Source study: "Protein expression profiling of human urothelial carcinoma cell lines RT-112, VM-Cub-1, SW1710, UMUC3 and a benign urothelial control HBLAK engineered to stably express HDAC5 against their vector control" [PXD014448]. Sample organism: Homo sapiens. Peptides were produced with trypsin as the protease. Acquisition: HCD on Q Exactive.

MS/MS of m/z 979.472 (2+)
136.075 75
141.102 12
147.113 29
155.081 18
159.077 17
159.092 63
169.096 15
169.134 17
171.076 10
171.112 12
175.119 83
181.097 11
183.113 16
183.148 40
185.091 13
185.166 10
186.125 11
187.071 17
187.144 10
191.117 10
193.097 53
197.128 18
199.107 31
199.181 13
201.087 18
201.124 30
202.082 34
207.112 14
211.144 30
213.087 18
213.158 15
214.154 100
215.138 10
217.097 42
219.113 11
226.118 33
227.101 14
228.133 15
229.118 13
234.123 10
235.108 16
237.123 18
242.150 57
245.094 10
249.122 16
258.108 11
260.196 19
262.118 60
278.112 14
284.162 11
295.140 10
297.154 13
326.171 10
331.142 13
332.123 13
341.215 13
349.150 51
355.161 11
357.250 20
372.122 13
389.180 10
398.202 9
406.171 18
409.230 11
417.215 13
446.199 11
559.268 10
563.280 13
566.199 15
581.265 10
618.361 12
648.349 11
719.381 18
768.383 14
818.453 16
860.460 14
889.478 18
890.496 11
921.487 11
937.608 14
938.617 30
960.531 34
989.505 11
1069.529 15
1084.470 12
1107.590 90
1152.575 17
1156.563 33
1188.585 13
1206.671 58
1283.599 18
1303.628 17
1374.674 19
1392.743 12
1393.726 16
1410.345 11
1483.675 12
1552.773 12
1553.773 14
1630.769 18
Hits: {"(+57.02)-YGQC(+57.02)WVFAAVAC(+57.02)TVLR": "75%"}
Observed mass: 1956.929 Da
Annotation:
136.075	Imm-Y
159.092	Imm-W
175.119	y1
193.097	a1
242.150	internal AAV
278.112	b2
331.142	internal VAC(+57.02)
406.171	b3
566.199	b4
648.349	y5
719.381	y6
768.383	y13-NH3++
818.453	y7
889.478	y8
960.531	y9
1107.590	y10
1206.671	y11
1392.743	y12
1552.773	y13
1553.773	y13 iso1